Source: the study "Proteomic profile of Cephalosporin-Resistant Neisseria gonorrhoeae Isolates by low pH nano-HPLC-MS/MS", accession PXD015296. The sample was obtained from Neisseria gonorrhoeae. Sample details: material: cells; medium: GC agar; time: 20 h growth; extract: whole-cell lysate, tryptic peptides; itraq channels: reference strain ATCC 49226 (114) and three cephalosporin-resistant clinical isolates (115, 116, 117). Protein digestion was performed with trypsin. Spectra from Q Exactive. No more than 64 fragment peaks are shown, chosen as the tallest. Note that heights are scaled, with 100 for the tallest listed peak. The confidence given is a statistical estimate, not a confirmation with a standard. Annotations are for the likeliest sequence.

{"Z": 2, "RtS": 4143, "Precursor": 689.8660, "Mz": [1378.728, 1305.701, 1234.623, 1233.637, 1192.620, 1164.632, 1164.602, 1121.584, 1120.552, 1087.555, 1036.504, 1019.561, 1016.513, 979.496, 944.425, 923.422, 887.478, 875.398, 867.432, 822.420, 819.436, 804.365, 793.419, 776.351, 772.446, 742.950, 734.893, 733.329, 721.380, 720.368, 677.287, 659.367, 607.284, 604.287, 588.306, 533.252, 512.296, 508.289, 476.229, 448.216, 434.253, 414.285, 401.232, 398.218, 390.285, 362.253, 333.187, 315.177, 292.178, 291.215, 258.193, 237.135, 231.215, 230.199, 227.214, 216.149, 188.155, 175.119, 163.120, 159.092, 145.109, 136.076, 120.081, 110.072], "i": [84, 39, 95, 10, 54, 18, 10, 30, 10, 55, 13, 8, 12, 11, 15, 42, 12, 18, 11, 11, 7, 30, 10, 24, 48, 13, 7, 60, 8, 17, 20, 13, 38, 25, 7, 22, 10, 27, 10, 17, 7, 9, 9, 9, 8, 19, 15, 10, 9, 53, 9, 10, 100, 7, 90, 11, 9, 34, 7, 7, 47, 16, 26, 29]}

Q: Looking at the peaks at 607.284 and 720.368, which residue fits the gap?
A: The two peaks differ by 113.084; this matches leucine or isoleucine (L/I), residue mass 113.084.

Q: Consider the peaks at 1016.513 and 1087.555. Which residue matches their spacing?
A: Gap 71.042: alanine (A), residue mass 71.037.

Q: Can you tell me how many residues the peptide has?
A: Peptide length = 10 residues.

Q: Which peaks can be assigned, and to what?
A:
175.119	y1 +R
512.296	y4 +HVT
659.367	y5 +F
772.446	y6 +L
887.478	y7 +D
1016.513	y8 +E
1087.555	y9 +A
292.178	b1 +(itraq4)-F
607.284	b4 +AED
720.368	b5 +L
867.432	b6 +F
1378.728	parent
398.218	int LFH
110.072	Imm-H
120.081	Imm-F
145.109	tag ion

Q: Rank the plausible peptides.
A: (itraq4)-FAEDLFHVTR, probability 0.99

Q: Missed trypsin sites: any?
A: It has none.